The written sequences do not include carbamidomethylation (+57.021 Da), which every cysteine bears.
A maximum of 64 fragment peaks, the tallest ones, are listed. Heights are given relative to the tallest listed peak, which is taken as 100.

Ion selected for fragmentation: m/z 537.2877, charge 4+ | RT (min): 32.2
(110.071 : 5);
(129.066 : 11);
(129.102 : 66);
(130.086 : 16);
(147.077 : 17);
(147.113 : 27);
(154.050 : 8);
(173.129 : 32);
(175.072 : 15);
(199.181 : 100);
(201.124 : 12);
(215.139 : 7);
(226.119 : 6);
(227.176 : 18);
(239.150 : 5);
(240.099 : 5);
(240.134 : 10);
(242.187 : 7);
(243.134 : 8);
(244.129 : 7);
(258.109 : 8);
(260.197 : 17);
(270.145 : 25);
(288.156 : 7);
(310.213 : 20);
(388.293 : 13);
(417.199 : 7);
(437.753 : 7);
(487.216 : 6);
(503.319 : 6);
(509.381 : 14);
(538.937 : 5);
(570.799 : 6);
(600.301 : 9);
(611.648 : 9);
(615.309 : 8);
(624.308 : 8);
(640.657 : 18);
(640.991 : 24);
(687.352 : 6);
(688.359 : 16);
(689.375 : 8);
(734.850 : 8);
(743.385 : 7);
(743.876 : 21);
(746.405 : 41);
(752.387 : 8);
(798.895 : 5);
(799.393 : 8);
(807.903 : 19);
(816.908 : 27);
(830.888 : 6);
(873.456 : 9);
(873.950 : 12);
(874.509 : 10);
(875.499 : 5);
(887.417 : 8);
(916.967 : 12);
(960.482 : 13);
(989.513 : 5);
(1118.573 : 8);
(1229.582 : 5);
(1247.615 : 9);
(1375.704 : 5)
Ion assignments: 147.113 [y1 +K], 260.197 [y2 +L], 388.293 [y3 +K], 503.319 [y4 +D], 746.405 [y7 +GGE], 437.753 [y8^2+ +K], 1118.573 [y10 +EN(deam)], 1247.615 [y11 +E], 624.308 [y11^2+], 1375.704 [y12 +K], 688.359 [y12^2+], 752.387 [y13^2+ +Q], 816.908 [y14^2+ +E], 873.456 [y15^2+ +I], 916.967 [y16^2+ +S], 611.648 [y16^3+], 960.482 [y17^2+ +S], 640.657 [y17^3+], 227.176 [b2 +II], 129.102 [y1-H2O], 130.086 [y1-NH3], 242.187 [y2-H2O], 615.309 [y11-H2O^2+], 743.385 [y13-H2O^2+], 743.876 [y13-NH3^2+], 807.903 [y14-H2O^2+], 570.799 [b10-NH3^2+], 199.181 [a2], 147.077 [int. SS-CO], 173.129 [int. IS-CO], 175.072 [int. SS], 201.124 [int. IS], 215.139 [int. IE-CO], 240.099 [int. EQ-H2O], 243.134 [int. IE], 244.129 [int. N(deam)K], 258.109 [int. EQ], 270.145 [int. ISS-H2O], 288.156 [int. ISS], 417.199 [int. SSIE], 640.991 [y17^3+ iso1], 873.950 [y15^2+ iso1]
Putative IDs:
- IISSIEQKEEN(deam)KGGEDKLK (confidence 99%)
Mods: deamidation on N11
Molecular formula: C91H156N24O35
Precursor error: +2.4 ppm
Matched intensity: 80%
Precursor neutral mass: 2145.122 Da

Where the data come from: Sample origin: Homo sapiens. Cleavage enzyme: trypsin. Ions fragmented via HCD.